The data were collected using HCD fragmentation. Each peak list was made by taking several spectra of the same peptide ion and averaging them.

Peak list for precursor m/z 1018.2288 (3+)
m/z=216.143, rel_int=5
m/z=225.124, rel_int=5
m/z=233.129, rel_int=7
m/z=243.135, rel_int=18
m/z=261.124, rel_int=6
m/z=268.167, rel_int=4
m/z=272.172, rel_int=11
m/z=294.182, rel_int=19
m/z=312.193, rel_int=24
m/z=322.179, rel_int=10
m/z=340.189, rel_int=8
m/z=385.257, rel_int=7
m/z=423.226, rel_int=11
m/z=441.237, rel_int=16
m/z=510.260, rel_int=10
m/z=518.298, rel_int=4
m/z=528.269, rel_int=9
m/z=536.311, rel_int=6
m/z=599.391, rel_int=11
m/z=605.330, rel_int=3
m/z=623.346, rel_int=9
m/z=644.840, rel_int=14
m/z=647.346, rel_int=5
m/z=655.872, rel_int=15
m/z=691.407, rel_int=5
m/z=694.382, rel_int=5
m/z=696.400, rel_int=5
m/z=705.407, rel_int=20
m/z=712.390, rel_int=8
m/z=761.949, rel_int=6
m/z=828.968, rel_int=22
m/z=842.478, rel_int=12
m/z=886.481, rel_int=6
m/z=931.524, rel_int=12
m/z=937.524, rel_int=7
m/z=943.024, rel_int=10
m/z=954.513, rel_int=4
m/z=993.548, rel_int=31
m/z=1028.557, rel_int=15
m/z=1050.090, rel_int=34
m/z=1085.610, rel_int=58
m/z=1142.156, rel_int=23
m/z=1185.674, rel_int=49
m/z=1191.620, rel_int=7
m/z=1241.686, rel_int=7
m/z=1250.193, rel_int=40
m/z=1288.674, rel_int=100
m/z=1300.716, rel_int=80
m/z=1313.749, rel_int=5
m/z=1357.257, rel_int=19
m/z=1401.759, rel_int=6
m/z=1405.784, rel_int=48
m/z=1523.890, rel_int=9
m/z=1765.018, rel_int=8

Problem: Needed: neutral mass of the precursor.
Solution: The neutral mass is 3051.665 Da, from (m/z − 1.00728) × 3.

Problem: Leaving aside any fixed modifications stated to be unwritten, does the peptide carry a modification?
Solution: The answer is no.

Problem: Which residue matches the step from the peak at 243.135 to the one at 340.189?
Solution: A gap of 97.054 fits proline (P), residue mass 97.053.

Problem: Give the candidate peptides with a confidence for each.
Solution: ELPLTESLALTIDRVIPYWNETILPR [99%]

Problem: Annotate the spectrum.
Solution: 272.172 [y2], 385.257 [y3], 599.391 [y5], 842.478 [y7], 1028.557 [y8], 1191.620 [y9], 1288.674 [y10], 644.840 [y10++], 1401.759 [y11], 828.968 [y13++], 886.481 [y14++], 943.024 [y15++], 993.548 [y16++], 1050.090 [y17++], 1085.610 [y18++], 1142.156 [y19++], 1185.674 [y20++], 1250.193 [y21++], 1300.716 [y22++], 1357.257 [y23++], 1405.784 [y24++], 937.524 [y24+++], 243.135 [b2], 340.189 [b3], 954.513 [b9], 1765.018 [b16], 1241.686 [y21-NH3++], 225.124 [b2-H2O], 322.179 [b3-H2O], 536.311 [b5-H2O], 312.193 [a3], 233.129 [internal PY-CO], 261.124 [internal PY], 441.237 [internal PLTE], 528.269 [internal PLTES]